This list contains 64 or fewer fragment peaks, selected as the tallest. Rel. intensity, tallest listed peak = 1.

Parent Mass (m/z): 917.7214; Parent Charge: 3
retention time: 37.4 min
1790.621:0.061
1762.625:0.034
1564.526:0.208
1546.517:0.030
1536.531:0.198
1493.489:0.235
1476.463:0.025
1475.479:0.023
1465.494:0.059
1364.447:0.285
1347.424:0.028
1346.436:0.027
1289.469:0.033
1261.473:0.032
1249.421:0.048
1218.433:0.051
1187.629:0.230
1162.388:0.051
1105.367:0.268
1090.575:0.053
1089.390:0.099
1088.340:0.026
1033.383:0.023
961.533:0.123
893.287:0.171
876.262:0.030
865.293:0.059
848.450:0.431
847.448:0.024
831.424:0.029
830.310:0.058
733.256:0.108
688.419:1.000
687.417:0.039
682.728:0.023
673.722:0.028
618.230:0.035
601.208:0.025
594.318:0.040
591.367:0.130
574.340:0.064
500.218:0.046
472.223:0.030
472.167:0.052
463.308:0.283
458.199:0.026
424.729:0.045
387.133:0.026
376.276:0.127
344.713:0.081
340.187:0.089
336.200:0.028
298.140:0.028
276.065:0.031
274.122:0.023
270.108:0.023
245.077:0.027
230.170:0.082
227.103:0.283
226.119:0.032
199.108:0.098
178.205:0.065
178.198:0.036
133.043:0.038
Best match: C[Carbamidomethyl]DGERDC[Carbamidomethyl]PDGSDEAPEIC[Carbamidomethyl]PQSK[TMT6plex] (almost certain)
PTMs: carbamidomethylation on C1, carbamidomethylation on C7, carbamidomethylation on C18 and a TMT 6/10/11-plex tag on K22; Calculated monoisotopic mass: 2750.1421 Da; Error: +0.1 ppm; Protein: Prolow-density lipoprotein receptor-related protein 1 (Lrp1, Q91ZX7); Residues: 48-69; Taxon: Mus musculus; Neutral mass: 2750.142 Da
Ion assignments: y1 = 376.276 | y2 = 463.308 | y3 = 591.367 | y4 = 688.419 | y4^2 = 344.713 | y5 = 848.450 | y5^2 = 424.729 | y6 = 961.533 | y7 = 1090.575 | y8 = 1187.629 | y8^2 = 594.318 | b2 = 276.065 | b5 = 618.230 | b6 = 733.256 | b7 = 893.287 | b9 = 1105.367 | b10 = 1162.388 | b11 = 1249.421 | b12 = 1364.447 | b12^2 = 682.728 | b13 = 1493.489 | b14 = 1564.526 | b16 = 1790.621 | y3-NH3 = 574.340 | y4-NH3^2 = 336.200 | y5-NH3 = 831.424 | b5-NH3 = 601.208 | b7-NH3 = 876.262 | b9-NH3 = 1088.340 | b12-H2O = 1346.436 | b12-NH3 = 1347.424 | b12-H2O^2 = 673.722 | b13-H2O = 1475.479 | b13-NH3 = 1476.463 | b14-H2O = 1546.517 | a1 = 133.043 | a7 = 865.293 | a13 = 1465.494 | a14 = 1536.531 | a16 = 1762.625 | internal PE-CO = 199.108 | internal PQ = 226.119 | internal PE = 227.103 | internal DE = 245.077 | internal PDG = 270.108 | internal IC[Carbamidomethyl] = 274.122 | internal EAP = 298.140 | internal PEI = 340.187 | internal DGER = 458.199 | internal PDGSD = 472.167 | internal PEIC[Carbamidomethyl] = 500.218 | cleaved tag = 230.170

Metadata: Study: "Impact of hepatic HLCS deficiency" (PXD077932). Source organism: Mus musculus. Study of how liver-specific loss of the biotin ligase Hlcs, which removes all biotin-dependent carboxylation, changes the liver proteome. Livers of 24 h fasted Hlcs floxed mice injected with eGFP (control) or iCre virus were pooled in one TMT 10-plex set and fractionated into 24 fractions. Sample details: run type: fraction series; material: liver; genotype: Hlcs floxed; time: 24 h fasted; tmt mix: eGFP-injected control and iCre-injected Hlcs liver knockout; fraction: 19. The protease used was trypsin. Instrument: Orbitrap Fusion Lumos (fragmentation by HCD).